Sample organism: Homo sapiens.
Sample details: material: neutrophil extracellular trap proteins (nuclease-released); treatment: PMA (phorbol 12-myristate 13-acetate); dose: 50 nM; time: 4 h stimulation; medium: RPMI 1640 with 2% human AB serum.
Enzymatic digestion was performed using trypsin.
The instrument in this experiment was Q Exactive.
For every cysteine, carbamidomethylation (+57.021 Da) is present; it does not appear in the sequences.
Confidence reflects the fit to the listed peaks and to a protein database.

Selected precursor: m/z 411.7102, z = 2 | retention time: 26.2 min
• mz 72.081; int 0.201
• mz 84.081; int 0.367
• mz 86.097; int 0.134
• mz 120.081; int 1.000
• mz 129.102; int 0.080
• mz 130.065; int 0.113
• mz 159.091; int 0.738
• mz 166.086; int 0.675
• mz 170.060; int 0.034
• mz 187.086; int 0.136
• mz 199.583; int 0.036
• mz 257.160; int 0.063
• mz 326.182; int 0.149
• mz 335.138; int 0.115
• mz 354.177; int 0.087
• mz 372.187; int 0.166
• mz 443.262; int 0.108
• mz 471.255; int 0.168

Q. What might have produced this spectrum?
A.
* KGADVWF, probability 98%

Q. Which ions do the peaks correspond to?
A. {"imm(V)": 72.081, "imm(K-NH3)": 84.081, "imm(F)": 120.081, "imm(W)": 159.091, "y1": 166.086, "b3": 257.160, "b4-H2O": 354.177, "b4": 372.187, "a5": 443.262, "b5": 471.255}